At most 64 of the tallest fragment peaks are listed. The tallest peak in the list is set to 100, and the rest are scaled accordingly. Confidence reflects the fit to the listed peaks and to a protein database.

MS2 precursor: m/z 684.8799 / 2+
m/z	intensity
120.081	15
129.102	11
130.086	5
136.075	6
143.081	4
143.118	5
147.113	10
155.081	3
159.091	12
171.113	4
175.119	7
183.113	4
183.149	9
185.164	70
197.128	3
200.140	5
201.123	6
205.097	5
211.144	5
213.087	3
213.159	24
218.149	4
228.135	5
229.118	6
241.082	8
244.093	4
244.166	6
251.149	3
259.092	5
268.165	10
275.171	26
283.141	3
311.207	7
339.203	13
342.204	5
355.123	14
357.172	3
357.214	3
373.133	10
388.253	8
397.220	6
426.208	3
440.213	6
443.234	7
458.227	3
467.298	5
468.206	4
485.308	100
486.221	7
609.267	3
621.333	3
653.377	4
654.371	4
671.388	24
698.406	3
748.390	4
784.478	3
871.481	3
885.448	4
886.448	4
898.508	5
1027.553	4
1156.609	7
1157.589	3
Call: LVEENLWPLGAK
Match probability: 99%
Also possible: none found
PTMs: none; Theoretical neutral mass: 1367.7449 Da; Error: +0.3 ppm; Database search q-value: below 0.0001; Organism: Proteus mirabilis
Interpreted peaks: y5 485.308 | a2 185.164 | y3 275.171 | b2 213.159 | y6 671.388 | EEN-H2O internal 355.123 | PLGA internal 339.203 | immonium W 159.091 | y1-H2O 129.102 | EEN internal 373.133 | y1 147.113 | PLG internal 268.165 | PL-CO internal 183.149 | y4 388.253 | EE-H2O internal 241.082 | EENL internal 486.221 | y10 1156.609 | VE internal 229.118 | y2-NH3 201.123 | LWP internal 397.220 | y1-NH3 130.086 | y2-H2O 200.140 | y8 898.508 | PL internal 211.144 | LG-CO internal 143.118 | EE internal 259.092 | NL internal 228.135 | b3 342.204 | y2 218.149 | y9 1027.553 | EN internal 244.093 | LG internal 171.113 | y7 784.478

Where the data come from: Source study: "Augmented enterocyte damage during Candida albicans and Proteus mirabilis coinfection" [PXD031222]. The study's record names Candida albicans and Proteus mirabilis HI4320. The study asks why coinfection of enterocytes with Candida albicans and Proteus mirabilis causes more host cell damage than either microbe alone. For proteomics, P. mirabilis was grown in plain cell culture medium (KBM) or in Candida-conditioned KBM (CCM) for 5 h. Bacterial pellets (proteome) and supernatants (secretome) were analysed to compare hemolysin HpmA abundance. Sample conditions: strain: HI4320; medium: KBM cell culture medium; treatment: none (unconditioned medium); time: 5 h. Proteolysis: trypsin. Spectra from Q Exactive HF.